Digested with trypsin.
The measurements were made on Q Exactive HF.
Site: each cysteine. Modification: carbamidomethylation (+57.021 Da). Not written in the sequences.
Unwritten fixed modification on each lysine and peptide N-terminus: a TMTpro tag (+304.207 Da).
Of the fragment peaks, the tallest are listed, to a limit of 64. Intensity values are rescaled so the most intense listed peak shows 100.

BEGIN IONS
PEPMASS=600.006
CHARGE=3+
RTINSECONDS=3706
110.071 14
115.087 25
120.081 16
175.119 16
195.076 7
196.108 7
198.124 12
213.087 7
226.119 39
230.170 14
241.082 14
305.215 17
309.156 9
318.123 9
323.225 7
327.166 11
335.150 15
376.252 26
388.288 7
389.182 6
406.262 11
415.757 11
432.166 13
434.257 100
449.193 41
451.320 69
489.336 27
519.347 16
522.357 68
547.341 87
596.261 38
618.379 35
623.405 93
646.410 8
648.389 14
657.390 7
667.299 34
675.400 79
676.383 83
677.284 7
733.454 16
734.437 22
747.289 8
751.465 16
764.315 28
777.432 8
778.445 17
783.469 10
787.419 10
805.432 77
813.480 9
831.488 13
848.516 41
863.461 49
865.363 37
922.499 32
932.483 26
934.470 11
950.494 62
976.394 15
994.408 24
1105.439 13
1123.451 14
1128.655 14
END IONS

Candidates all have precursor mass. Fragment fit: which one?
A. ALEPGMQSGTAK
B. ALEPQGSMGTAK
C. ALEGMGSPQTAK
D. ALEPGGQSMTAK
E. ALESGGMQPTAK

Best fit: C
Matched b and y ions per candidate: 6 for A, 6 for B, 11 for C, 6 for D and 8 for E.

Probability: 0.99
Explained peaks:
tag ion 305.22
int(PQT-H2O) 309.16
int(PQT) 327.17
b1 376.25
y5-H2O 2+ 415.76
y1 451.32
b2 489.34
y2 522.36
b3 618.38
y3 623.41
b4-H2O 657.39
b4 675.40
y4-H2O 733.45
y4-NH3 734.44
y4 751.47
y5-NH3 831.49
y5 848.52
b6 863.46
a7 922.50
b7-H2O 932.48
b7 950.49